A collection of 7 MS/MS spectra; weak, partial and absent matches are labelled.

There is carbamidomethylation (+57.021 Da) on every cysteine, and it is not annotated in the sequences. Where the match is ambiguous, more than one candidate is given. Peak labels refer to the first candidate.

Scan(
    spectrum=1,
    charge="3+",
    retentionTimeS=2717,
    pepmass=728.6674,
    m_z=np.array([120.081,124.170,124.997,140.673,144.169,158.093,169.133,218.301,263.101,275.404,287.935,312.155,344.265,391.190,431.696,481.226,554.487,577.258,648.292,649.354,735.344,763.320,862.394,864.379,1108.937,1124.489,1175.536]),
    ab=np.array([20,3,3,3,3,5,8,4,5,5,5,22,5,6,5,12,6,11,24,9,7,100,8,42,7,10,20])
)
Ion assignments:
391.190 → y3
577.258 → y5
648.292 → y6
763.320 → y7
862.394 → y8
431.696 → y8++
1124.489 → y10
735.344 → b6
864.379 → b7
481.226 → b8++
1175.536 → b10
158.093 → y1-NH3
263.101 → DF internal
312.155 → PVD internal
120.081 → Imm-F
Possible peptides: {"YYHASLEPVDFVN[Deamidated]AADESR": "high, 99%"}
PTMs: deamidation on N13 | Elemental formula: C97H138N24O34 | Mass error: -0.2 ppm | Matched intensity: 83% | Protein match: Serpin B13 (SERPINB13, Q9UIV8)

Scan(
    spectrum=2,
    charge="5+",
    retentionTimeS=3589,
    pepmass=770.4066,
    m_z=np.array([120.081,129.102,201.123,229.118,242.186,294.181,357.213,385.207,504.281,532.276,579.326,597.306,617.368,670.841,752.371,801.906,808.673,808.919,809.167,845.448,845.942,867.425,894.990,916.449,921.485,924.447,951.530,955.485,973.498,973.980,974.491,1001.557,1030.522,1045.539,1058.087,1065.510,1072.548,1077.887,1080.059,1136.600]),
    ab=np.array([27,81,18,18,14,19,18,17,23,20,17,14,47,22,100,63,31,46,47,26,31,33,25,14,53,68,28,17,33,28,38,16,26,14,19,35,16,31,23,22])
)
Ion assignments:
294.181 → y2
579.326 → y4
1065.510 → y8
597.306 → y9++
670.841 → y10++
752.371 → y11++
801.906 → y12++
867.425 → y13++
924.447 → y14++
973.980 → y15++
1030.522 → y16++
1080.059 → y17++
1136.600 → y18++
921.485 → y23+++
1045.539 → y27+++
1077.887 → y28+++
242.186 → b2
357.213 → b3
617.368 → b5
973.498 → b9
845.448 → b16++
894.990 → b17++
951.530 → b18++
1058.087 → b20++
129.102 → y1-H2O
955.485 → b9-H2O
201.123 → SI internal
229.118 → DL internal
504.281 → KDLF internal
120.081 → Imm-F
845.942 → b16++ isotope
Possible peptides: {"IKDLFPDGSISSSTKLVLVNMVYFKGQWDREFK": "high, 98%"}
PTMs: none | Elemental formula: C178H275N43O50S | Mass error: -1.4 ppm | Matched intensity: 80% | Protein match: Serpin B13 (SERPINB13, Q9UIV8)

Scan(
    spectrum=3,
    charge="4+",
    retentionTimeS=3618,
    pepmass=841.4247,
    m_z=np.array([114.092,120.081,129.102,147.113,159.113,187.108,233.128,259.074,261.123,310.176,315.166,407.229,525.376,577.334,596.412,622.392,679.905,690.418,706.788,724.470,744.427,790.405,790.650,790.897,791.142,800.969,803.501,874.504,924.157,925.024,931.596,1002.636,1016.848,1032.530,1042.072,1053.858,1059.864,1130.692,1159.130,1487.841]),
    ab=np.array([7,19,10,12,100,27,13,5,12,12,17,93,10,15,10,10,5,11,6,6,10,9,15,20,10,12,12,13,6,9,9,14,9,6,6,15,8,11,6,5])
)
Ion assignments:
147.113 → y1
310.176 → y2
407.229 → y3
577.334 → y5
690.418 → y6
803.501 → y7
931.596 → y8
1002.636 → y9
1130.692 → y10
622.392 → y11++
679.905 → y12++
1487.841 → y13
744.427 → y13++
800.969 → y14++
874.504 → y15++
925.024 → y16++
1042.072 → y18++
1159.130 → y20++
924.157 → y24+++
1016.848 → y26+++
187.108 → b2
315.166 → b3
129.102 → y1-H2O
159.113 → a2
233.128 → PY-CO internal
261.123 → PY internal
120.081 → Imm-F
Possible peptides: {"SVQMM[Oxidation]TQSHSFSFTFLEDLQAKILGIPYK": "low, 60%", "SVQM[Oxidation]MTQSHSFSFTFLEDLQAKILGIPYK": "very low, 35%"}
The peaks do not settle the modification site.
Protein match: Serpin B13 (SERPINB13, Q9UIV8)

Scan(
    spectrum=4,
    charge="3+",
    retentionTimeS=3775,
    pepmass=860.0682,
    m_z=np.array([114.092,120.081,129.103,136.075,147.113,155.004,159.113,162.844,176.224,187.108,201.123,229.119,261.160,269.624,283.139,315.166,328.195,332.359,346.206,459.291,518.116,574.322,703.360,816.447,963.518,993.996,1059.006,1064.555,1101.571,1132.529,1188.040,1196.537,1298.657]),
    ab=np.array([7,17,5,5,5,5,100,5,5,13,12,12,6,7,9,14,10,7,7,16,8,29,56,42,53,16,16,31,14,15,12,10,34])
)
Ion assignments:
147.113 → y1
346.206 → y3
459.291 → y4
574.322 → y5
703.360 → y6
816.447 → y7
963.518 → y8
1064.555 → y9
1298.657 → y11
1059.006 → y18++
1132.529 → y19++
1196.537 → y20++
187.108 → b2
315.166 → b3
129.103 → y1-H2O
201.123 → y2-NH3
328.195 → y3-H2O
1188.040 → y20-NH3++
159.113 → a2
229.119 → DL internal
261.160 → FL internal
120.081 → Imm-F
Possible peptides: {"SVQM[Oxidation]MTQSHSFSFTFLEDLQAK": "fairly high, 90%", "SVQMM[Oxidation]TQSHSFSFTFLEDLQAK": "very low, 10%"}
The peaks do not settle the modification site.
PTMs: oxidation on M4 | Elemental formula: C113H172N28O37S2 | Mass error: -2.0 ppm | Matched intensity: 86% | Protein match: Serpin B13 (SERPINB13, Q9UIV8)

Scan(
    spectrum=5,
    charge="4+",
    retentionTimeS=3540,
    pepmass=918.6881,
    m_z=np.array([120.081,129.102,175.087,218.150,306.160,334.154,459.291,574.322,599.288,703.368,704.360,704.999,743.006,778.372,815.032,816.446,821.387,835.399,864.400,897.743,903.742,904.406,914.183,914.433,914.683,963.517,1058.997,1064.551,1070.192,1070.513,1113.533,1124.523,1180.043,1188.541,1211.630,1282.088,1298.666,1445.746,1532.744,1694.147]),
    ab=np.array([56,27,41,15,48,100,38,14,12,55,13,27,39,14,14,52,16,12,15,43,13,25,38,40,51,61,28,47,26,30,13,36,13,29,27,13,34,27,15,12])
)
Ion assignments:
218.150 → y2
459.291 → y4
574.322 → y5
703.368 → y6
816.446 → y7
963.517 → y8
1064.551 → y9
1211.630 → y10
1298.666 → y11
1445.746 → y12
1532.744 → y13
835.399 → y14++
1058.997 → y18++
1124.523 → y19++
1188.541 → y20++
1113.533 → y29+++
334.154 → b2
599.288 → b10++
778.372 → b13++
1070.513 → b18++
743.006 → b19+++
903.742 → b23+++
129.102 → y1-H2O
1180.043 → y20-NH3++
306.160 → a2
914.183 → parent-H2O++++
914.433 → parent-NH3++++
120.081 → Imm-F
914.683 → parent-NH3++++ isotope
Possible peptides: {"FWMNKSTSKSVQMMTQSHSFSFTFLEDLQAK": "high, 99%"}
PTMs: none | Elemental formula: C164H247N41O49S3 | Mass error: -0.7 ppm | Matched intensity: 80% | Protein match: Serpin B13 (SERPINB13, Q9UIV8)

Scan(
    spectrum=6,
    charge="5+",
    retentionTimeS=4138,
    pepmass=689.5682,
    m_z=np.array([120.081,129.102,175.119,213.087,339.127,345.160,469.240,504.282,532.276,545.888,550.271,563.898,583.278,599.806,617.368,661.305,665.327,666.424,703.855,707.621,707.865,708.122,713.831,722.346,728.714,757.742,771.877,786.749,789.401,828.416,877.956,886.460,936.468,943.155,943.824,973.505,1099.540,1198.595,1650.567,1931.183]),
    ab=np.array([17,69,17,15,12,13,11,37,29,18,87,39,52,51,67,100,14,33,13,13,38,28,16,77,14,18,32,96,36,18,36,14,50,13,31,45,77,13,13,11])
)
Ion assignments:
175.119 → y1
661.305 → y5
789.401 → y6
936.468 → y7
1099.540 → y8
550.271 → y8++
1198.595 → y9
599.806 → y9++
665.327 → y10++
722.346 → y11++
771.877 → y12++
828.416 → y13++
877.956 → y14++
728.714 → y18+++
757.742 → y19+++
786.749 → y20+++
943.155 → y25+++
617.368 → b5
886.460 → b8
973.505 → b9
713.831 → y11-NH3++
213.087 → PD internal
345.160 → VNM internal
504.282 → KDLF internal
120.081 → Imm-F
Possible peptides: {"IKDLFPDGSISSSTKLVLVNMVYFKGQWDR": "high, 98%"}
PTMs: none | Elemental formula: C158H247N39O45S | Mass error: +2.5 ppm | Matched intensity: 70% | Protein match: Serpin B13 (SERPINB13, Q9UIV8)

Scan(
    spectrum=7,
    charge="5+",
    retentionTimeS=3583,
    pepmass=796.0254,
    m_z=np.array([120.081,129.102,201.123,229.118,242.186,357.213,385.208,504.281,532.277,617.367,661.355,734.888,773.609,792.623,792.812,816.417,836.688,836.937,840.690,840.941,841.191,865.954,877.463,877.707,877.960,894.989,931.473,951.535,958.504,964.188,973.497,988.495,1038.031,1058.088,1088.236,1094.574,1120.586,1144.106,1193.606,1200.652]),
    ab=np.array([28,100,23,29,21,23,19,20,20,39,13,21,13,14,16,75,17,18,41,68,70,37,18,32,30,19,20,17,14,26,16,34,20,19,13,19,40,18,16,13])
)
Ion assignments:
1193.606 → y9
661.355 → y10++
734.888 → y11++
816.417 → y12++
865.954 → y13++
931.473 → y14++
988.495 → y15++
1038.031 → y16++
1094.574 → y17++
1144.106 → y18++
1200.652 → y19++
964.188 → y24+++
1088.236 → y28+++
1120.586 → y29+++
242.186 → b2
357.213 → b3
617.367 → b5
973.497 → b9
894.989 → b17++
951.535 → b18++
1058.088 → b20++
129.102 → y1-H2O
836.937 → b16-NH3++
792.623 → parent-NH3^5
201.123 → SI internal
229.118 → DL internal
504.281 → KDLF internal
120.081 → Imm-F
Possible peptides: {"IKDLFPDGSISSSTKLVLVNMVYFKGQWDREFKK": "high, 98%"}
PTMs: none | Elemental formula: C184H287N45O51S | Mass error: -1.6 ppm | Matched intensity: 68% | Protein match: Serpin B13 (SERPINB13, Q9UIV8)

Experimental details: Material from Homo sapiens was analysed. Cleavage enzyme: trypsin. Peptides were fragmented with HCD.